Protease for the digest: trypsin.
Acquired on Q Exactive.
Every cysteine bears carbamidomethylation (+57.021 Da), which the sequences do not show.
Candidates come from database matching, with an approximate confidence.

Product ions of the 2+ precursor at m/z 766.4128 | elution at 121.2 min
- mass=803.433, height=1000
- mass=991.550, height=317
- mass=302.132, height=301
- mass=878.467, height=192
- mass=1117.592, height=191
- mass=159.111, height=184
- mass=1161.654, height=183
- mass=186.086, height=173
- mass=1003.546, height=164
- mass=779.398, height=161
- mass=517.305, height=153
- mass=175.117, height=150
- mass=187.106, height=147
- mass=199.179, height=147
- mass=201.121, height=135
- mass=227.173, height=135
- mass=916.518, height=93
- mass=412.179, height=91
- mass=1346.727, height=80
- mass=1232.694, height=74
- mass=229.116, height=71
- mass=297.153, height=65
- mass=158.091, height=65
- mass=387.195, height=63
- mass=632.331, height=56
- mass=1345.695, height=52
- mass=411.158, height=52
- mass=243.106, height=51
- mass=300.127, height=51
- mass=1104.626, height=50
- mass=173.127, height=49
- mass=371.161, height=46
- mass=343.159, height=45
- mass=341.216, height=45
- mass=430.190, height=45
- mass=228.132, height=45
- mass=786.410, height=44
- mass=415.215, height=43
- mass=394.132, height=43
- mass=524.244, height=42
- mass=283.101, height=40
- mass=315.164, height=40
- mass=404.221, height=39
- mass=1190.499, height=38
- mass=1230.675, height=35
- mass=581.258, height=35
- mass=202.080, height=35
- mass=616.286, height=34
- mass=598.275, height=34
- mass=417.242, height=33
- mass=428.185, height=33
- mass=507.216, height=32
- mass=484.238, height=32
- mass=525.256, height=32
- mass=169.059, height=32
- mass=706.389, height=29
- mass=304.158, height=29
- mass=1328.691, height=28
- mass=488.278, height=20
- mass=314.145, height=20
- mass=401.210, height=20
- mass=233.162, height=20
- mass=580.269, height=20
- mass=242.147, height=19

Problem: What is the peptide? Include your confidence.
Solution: SVDLNSIPFAAIER (confident)

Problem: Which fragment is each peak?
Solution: y1-NH3 = 158.09, a2 = 159.11, int. SI-CO = 173.13, y1 = 175.12, b2 = 187.11, int. SI = 201.12, int. NS = 202.08, int. LN = 228.13, int. DL = 229.12, int. LNS-H2O = 297.15, b3 = 302.13, y2 = 304.16, int. LNS = 315.16, int. DLN = 343.16, b4 = 415.22, y3 = 417.24, int. DLNS = 430.19, y4 = 488.28, b6-H2O = 598.28, b6 = 616.29, y7-NH3 = 786.41, y7 = 803.43, y8 = 916.52, y9 = 1003.55, y10 = 1117.59, y11 = 1230.68, y12 = 1345.70

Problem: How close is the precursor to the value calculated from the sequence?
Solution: The calculated m/z is 766.4094, so the error is +4.5 ppm.

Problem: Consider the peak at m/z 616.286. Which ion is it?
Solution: m/z 616.286 is b6: the first 6 residues (SVDLNS), charge 1+.